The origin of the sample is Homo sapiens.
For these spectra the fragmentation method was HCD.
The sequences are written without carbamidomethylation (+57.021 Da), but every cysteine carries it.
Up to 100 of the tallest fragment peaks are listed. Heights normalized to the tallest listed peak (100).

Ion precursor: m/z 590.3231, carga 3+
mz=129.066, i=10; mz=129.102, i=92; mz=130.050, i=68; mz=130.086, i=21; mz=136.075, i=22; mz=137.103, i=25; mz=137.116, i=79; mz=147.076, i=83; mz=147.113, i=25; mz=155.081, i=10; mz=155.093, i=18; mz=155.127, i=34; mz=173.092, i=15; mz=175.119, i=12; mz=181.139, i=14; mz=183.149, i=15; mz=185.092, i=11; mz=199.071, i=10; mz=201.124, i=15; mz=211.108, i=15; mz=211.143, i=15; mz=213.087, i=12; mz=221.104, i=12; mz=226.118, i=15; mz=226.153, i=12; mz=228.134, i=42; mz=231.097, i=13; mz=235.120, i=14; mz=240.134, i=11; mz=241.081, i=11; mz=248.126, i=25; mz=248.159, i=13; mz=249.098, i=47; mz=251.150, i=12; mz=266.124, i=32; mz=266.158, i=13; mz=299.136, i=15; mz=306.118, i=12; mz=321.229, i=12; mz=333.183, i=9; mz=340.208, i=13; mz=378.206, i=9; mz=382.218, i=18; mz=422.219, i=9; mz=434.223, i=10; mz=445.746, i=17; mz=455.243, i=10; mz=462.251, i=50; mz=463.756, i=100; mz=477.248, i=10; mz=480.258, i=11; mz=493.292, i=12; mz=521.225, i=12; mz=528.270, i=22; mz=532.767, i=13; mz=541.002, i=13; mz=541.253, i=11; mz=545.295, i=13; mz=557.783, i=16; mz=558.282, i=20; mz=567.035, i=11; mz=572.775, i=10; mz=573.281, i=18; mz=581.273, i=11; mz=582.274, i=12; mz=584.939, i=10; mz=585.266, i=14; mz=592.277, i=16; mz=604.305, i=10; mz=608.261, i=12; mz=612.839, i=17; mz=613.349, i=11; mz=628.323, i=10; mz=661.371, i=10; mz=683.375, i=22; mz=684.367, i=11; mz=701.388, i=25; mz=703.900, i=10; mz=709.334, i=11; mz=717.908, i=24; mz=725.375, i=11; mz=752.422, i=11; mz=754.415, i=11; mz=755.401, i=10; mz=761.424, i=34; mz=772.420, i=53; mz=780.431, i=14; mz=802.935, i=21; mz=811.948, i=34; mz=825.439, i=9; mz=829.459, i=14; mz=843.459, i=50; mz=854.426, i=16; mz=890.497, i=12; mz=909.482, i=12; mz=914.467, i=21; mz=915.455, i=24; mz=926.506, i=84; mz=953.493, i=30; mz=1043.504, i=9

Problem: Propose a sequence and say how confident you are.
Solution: KPLTSSSAAPQRPISTQ [confident]

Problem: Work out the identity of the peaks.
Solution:
- 129.066: y(1)-18
- 130.050: y(1)-17
- 147.076: y(1)
- 183.149: internal PL-28
- 201.124: internal IS
- 211.143: internal PL
- 226.118: internal PQ
- 226.153: b(2)
- 231.097: y(2)-17
- 240.134: internal AAP
- 248.126: y(2)
- 321.229: b(3)-18
- 378.206: b(8)-17^2+
- 382.218: internal PQR
- 455.243: y(8)-17^2+
- 462.251: b(10)-17^2+
- 463.756: y(8)^2+
- 528.270: y(5)-17
- 545.295: y(5)
- 612.839: b(12)^2+
- 661.371: b(13)^2+
- 683.375: b(7)-18
- 701.388: b(7)
- 717.908: b(14)^2+
- 752.422: b(15)-18^2+
- 754.415: b(8)-18
- 755.401: b(8)-17
- 761.424: b(15)^2+
- 772.420: b(8)
- 802.935: b(16)-18^2+
- 811.948: b(16)^2+
- 825.439: b(9)-18
- 829.459: y(7)
- 843.459: b(9)
- 909.482: y(8)-17
- 926.506: y(8)

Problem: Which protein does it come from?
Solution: Microtubule-associated protein RP/EB family member 1 (MAPRE1, Q15691), residues 151 to 167.